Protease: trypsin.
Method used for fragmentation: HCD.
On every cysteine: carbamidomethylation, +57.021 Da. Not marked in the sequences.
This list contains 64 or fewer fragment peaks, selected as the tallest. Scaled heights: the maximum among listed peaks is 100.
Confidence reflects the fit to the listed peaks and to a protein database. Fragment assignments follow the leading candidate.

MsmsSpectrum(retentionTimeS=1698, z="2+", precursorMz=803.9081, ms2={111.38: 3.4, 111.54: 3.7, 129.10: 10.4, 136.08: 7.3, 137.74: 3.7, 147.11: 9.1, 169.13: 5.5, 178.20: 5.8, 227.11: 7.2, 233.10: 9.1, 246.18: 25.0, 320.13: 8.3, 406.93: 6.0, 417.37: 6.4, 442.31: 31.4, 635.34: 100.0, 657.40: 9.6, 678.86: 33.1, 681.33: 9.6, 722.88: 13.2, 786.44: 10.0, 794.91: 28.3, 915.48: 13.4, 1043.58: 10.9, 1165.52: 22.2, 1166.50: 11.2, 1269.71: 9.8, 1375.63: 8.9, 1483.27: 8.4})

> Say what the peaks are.
y1	147.11
y2	246.18
y4	442.31
y6	657.40
y7	786.44
y8	915.48
y9	1043.58
y11++	635.34
y12++	678.86
b10	1165.52
b12++	681.33
y1-H2O	129.10
b2-H2O	233.10
b3-H2O	320.13
p-H2O++	794.91
internal PE	227.11
immonium Y	136.08

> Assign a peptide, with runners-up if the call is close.
* YSSPEKEESQPVVK | 99%

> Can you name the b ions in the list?
b10 and b12.